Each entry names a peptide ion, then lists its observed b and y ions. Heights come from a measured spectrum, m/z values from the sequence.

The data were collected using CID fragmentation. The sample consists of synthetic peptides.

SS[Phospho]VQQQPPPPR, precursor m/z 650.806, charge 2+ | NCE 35
272.172 2 y2
369.224 4 y3
466.277 12 y4
474.257 2 y8^2
482.165 3 b4
523.791 3 y9^2
563.330 100 y5
607.290 5 y10^2
610.223 10 b5
691.389 12 y6
738.282 22 b6
819.447 6 y7
835.335 3 b7
932.387 1 b8
947.506 3 y8

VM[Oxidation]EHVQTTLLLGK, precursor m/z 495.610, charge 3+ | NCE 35
147.113 2 y1
204.134 11 y2
215.655 2 y4^2
247.111 13 b2
272.197 2 y5^2
306.644 9 b5^2
317.218 14 y3
322.721 2 y6^2
370.673 29 b6^2
373.245 7 y7^2
376.154 2 b3
421.197 13 b7^2
430.302 32 y4
437.274 11 y8^2
471.721 7 b8^2
486.808 66 y9^2
513.213 34 b4
528.263 7 b9^2
543.386 34 y5
555.338 11 y10^2
584.805 11 b10^2
612.281 26 b5
619.859 91 y11^2
641.347 13 b11^2
644.434 27 y6
669.858 5 b12^2
693.376 100 y12^2
740.340 7 b6
745.482 61 y7
841.387 2 b7
873.540 15 y8
942.435 4 b8
972.609 4 y9
1055.519 4 b9
1168.603 2 b10

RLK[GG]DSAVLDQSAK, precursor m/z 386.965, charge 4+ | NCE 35
147.113 2 y1
171.448 1 b3^3
217.124 2 y4^2
218.150 2 y2
256.669 4 b3^2
262.480 2 b6^3
270.192 3 b2
274.637 5 y5^2
295.503 14 b7^3
305.182 9 y3
314.182 3 b4^2
331.179 21 y6^2
333.198 12 b8^3
357.698 5 b5^2
371.540 13 b9^3
380.714 9 y7^2
393.217 20 b6^2
414.226 9 b10^3
416.232 2 y8^2
433.241 7 y4
442.751 100 b7^2
443.237 28 b11^3
459.748 1 y9^2
463.584 6 y12^3
499.293 7 b8^2
512.330 2 b3
517.262 1 y10^2
548.267 18 y5
556.807 8 b9^2
620.836 1 b10^2
627.357 1 b4
661.352 10 y6

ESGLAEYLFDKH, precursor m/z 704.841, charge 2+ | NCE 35
217.082 3 b2
274.103 9 b3
284.172 37 y2
387.187 4 b4
399.199 22 y3
411.711 9 y6^2
458.225 8 b5
476.232 6 y7^2
511.751 25 y8^2
546.267 60 y4
568.293 37 y9^2
587.267 24 b6
596.803 81 y10^2
627.306 65 b11^2
640.320 87 y11^2
659.351 66 y5
750.330 17 b7
822.414 95 y6
863.415 28 b8
951.457 66 y7
1010.483 20 b9
1022.494 100 y8
1125.510 55 b10
1135.578 5 y9
1192.600 13 y10
1253.605 83 b11

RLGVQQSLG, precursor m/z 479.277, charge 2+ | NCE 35
189.123 4 y2
276.155 3 y3
385.219 10 b7^2
404.214 4 y4
426.282 7 b4
441.761 100 b8^2
532.273 4 y5
554.341 7 b5
682.399 10 b6
769.432 16 b7

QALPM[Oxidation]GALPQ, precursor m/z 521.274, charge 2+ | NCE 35
200.103 2 b2
244.129 72 y2
313.187 13 b3
357.213 34 y3
428.250 1 y4
485.272 3 y5
557.275 3 b5
614.297 2 b6
685.334 37 b7
729.360 26 y7
798.418 100 b8
895.471 5 b9

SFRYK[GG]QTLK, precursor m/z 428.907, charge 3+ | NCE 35
147.113 6 y1
196.108 3 b3^2
235.108 9 b2
260.197 4 y2
361.245 11 y3
366.224 2 y5^2
391.209 70 b3
398.709 32 b5^2
447.756 13 y6^2
462.738 9 b6^2
489.303 19 y4
513.262 6 b7^2
525.806 100 y7^2
554.272 4 b4
569.804 18 b8^2
599.341 20 y8^2
731.441 3 y5
894.504 2 y6

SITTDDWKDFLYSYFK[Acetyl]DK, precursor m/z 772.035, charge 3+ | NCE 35
262.140 3 y2
302.171 2 b3
415.208 3 y6^2
432.245 10 y3
496.740 21 y7^2
518.246 2 b5
553.282 2 y8^2
579.314 39 y4
605.275 8 b10^2
626.816 1 y9^2
633.273 3 b6
661.817 24 b11^2
684.330 2 y10^2
742.377 33 y5
743.348 40 b12^2
748.377 3 y11^2
786.864 9 b13^2
819.352 5 b7
829.409 52 y6
841.417 6 y12^2
868.396 8 b14^2
898.930 5 y13^2
941.930 8 b15^2
947.447 2 b8
956.444 9 y14^2
992.472 51 y7
1006.967 19 y15^2
1026.983 9 b16^2
1057.491 100 y16^2
1062.474 3 b9
1084.497 11 b17^2
1105.556 5 y8
1209.542 11 b10
1322.626 15 b11
1485.690 2 b12

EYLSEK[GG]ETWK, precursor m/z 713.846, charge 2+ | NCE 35
293.113 17 b2
333.192 16 y2
403.214 1 y5^2
406.197 7 b3
434.240 24 y3
467.735 2 y6^2
493.229 3 b4
511.251 41 y7^2
563.282 35 y4
567.793 70 y8^2
622.272 4 b5
640.793 2 b9^2
649.325 15 y9^2
805.420 61 y5
864.410 7 b6
934.463 38 y6
993.452 7 b7
1021.495 100 y7
1094.500 6 b8
1134.579 25 y8
1280.579 10 b9

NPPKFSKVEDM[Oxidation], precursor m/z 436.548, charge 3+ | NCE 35
166.053 7 y1
212.103 5 b2
281.080 9 y2
292.663 2 b5^2
319.147 2 y5^2
362.663 7 y6^2
400.227 4 b7^2
410.123 71 y3
500.244 3 y8^2
509.191 6 y4
514.282 6 b9^2
548.771 100 y9^2
571.796 25 b10^2
597.297 50 y10^2
637.286 5 y5
724.318 7 y6
871.387 2 y7

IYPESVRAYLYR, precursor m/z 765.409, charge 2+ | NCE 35
277.155 4 b2
338.182 5 y2
374.207 1 b3
421.238 2 y6^2
451.266 7 y3
458.748 2 b8^2
470.772 5 y7^2
503.250 2 b4
514.288 69 y8^2
540.280 2 b9^2
578.809 2 y9^2
590.282 2 b5
596.822 2 b10^2
614.330 14 y4
627.336 100 y10^2
678.353 7 b11^2
685.367 32 y5
689.350 3 b6
708.867 24 y11^2
841.468 2 y6
845.452 12 b7
916.489 21 b8
940.536 4 y7
1027.568 4 y8
1079.552 17 b9
1156.611 2 y9
1192.636 11 b10
1253.664 12 y10
1355.699 37 b11

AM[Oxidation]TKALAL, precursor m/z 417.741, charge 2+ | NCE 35
132.102 32 y1
203.139 36 y2
219.080 19 b2
316.223 4 y3
320.127 9 b3
352.194 43 b7^2
382.223 13 y7^2
387.260 4 y4
515.355 11 y5
519.260 4 b5
616.403 68 y6
632.344 53 b6
703.381 100 b7

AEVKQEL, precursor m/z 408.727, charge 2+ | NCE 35
132.102 7 y1
201.087 52 b2
214.629 4 b4^2
261.145 1 y2
300.155 12 b3
308.687 1 y5^2
343.179 10 b6^2
373.208 5 y6^2
389.203 2 y3
517.298 24 y4
556.309 5 b5
616.366 100 y5
685.352 37 b6
745.409 1 y6

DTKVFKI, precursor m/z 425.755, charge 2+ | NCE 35
132.102 5 y1
217.082 5 b2
222.626 1 b4^2
260.197 9 y2
317.718 11 y5^2
345.177 3 b3
360.208 16 b6^2
368.242 100 y6^2
407.265 18 y3
444.245 7 b4
506.334 15 y4
591.314 14 b5
634.429 10 y5
719.409 14 b6